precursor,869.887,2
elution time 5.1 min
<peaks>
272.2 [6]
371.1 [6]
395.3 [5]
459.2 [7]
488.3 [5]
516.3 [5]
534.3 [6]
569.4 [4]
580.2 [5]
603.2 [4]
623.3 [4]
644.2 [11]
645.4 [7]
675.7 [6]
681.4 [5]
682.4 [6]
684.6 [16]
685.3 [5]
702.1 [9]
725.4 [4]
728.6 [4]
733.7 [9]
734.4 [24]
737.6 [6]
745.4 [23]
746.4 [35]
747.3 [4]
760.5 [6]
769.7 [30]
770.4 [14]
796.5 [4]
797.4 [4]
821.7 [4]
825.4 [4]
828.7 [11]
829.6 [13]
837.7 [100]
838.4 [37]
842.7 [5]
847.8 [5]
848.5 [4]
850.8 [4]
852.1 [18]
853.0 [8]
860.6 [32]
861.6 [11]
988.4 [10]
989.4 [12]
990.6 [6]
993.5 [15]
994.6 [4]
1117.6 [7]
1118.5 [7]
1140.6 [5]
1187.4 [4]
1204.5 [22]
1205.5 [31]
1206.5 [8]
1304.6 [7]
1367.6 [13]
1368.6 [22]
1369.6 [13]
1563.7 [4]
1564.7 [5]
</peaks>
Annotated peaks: 272.2 = b3, 371.1 = b4, 459.2 = y3, 516.3 = b5-18, 534.3 = b5, 644.2 = y5, 734.4 = y12^2+, 745.4 = y6, 769.7 = y13^2+, 989.4 = y8, 990.6 = y8 13C, 1118.5 = y9, 1187.4 = y10-18, 1205.5 = y10, 1206.5 = y10 13C, 1368.6 = y11, 1369.6 = y11 13C, 1564.7 = b14
Peptide: TVAVYSEQ(+0.98)DTGQM(+15.99)HR
Confidence: 0.65
Close rivals: TVAVYSEQDTGQ(+0.98)M(+15.99)HR, probability 0.30
Measured neutral mass: 1737.759 Da

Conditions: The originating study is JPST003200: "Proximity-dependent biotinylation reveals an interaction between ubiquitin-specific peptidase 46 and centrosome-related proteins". The sample was obtained from Mus musculus. Enzymatic digestion was performed using trypsin. Fragment m/z values are accurate only to about 0.5.